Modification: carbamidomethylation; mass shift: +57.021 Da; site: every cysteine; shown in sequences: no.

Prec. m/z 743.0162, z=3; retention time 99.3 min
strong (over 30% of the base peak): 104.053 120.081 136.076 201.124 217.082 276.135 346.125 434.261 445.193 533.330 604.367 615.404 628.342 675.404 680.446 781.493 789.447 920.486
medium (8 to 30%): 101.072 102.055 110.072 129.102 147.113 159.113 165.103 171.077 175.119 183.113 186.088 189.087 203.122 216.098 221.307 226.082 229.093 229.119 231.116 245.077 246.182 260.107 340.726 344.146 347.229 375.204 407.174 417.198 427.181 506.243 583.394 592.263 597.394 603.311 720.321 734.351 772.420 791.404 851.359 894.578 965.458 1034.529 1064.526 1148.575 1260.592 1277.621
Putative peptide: TDEVFQMVENNMNAAVSTVK
Chance of being right: 99%
Mods: none
Calculated mass: 2226.0297 Da
Matched intensity: 72%
Protein match: Receptor-interacting serine/threonine-protein kinase 3 (RIPK3, Q9Y572)
Position in protein: 283-302
Precursor neutral mass: 2226.027 Da
What each peak is:
101.072,imm. Q
102.055,imm. E
104.053,imm. M
120.081,imm. F
129.102,y(1)-H2O
147.113,y(1)
183.113,internal TV-H2O
186.088,internal NA
189.087,a(2)
201.124,internal TV
203.122,internal MV-CO
217.082,b(2)
229.093,internal NN
229.119,internal EV
231.116,internal MV
245.077,internal DE
246.182,y(2)
260.107,internal QM
276.135,internal FQ
344.146,internal DEV
346.125,b(3)
347.229,y(3)
375.204,internal VFQ
407.174,internal FQM
417.198,a(4)
427.181,b(4)-H2O
434.261,y(4)
445.193,b(4)
506.243,internal VFQM
533.330,y(5)
592.263,b(5)
604.367,y(6)
675.404,y(7)
720.321,b(6)
772.420,y(8)-NH3
789.447,y(8)
851.359,b(7)
920.486,y(9)
1034.529,y(10)
1148.575,y(11)
1260.592,y(12)-NH3
1277.621,y(12)

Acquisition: Taxonomy: Homo sapiens. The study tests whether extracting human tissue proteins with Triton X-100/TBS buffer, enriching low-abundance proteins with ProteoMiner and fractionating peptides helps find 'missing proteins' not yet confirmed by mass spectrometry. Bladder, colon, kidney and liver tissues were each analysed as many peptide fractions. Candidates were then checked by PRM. Recorded for this sample: material: kidney tissue; method: LC-MS/MS, Q Exactive HF. The proteins were cleaved with trypsin. MS/MS fragmentation: HCD.